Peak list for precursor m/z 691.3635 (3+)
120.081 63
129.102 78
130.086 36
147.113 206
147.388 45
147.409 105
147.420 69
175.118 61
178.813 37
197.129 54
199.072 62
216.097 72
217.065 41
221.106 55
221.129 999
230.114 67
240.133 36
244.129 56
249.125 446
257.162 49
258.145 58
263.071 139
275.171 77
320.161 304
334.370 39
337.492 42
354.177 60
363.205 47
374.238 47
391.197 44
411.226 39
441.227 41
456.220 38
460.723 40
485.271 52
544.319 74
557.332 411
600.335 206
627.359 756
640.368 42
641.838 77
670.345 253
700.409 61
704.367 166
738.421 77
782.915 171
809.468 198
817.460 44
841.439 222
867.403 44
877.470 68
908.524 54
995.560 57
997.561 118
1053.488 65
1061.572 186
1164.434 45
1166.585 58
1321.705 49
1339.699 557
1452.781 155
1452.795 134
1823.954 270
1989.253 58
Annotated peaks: 147.113 [y1 +K], 275.171 [y2 +Q], 374.238 [y3 +V], 738.421 [y6 +HQV], 809.468 [y7 +A], 908.524 [y8 +V], 995.560 [y9 +S], 641.838 [y12(2+) +GTE], 1339.699 [y13 +G], 670.345 [y13(2+)], 1452.781 [y14 +L], 841.439 [y16(2+) +TQ], 1823.954 [y18 +AA], 249.125 [b2 +TF], 320.161 [b3 +A], 391.197 [b4 +A], 129.102 [y1-H2O], 130.086 [y1-NH3], 257.162 [y2-H2O], 258.145 [y2-NH3], 1321.705 [y13-H2O], 221.129 [a2], 216.097 [int GGT], 230.114 [int TQ], 244.129 [int AAT], 120.081 [imm(F)]
Match: TFAATQLGGTESVAHQVVQK [0.99]
Modifications: none
Calculated mass: 2071.0698 Da
Cleavages seen: 13 of 19
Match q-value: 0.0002
Protein: phosphatidate phosphatase (LOC113496963, A0A7E5VVL8)
Residues: 193-212
Organism: Trichoplusia ni

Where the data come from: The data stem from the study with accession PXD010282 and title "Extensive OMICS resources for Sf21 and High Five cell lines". Organisms in this study: Spodoptera frugiperda and Trichoplusia ni. Experimental condition: strain: High Five; material: cells; extract: tryptic peptides, high pH reversed-phase prefractionated; method: MaxQuant Andromeda peak list, HCD FTMS. Digest: trypsin. Note that fragments of known charge are reported as if singly charged.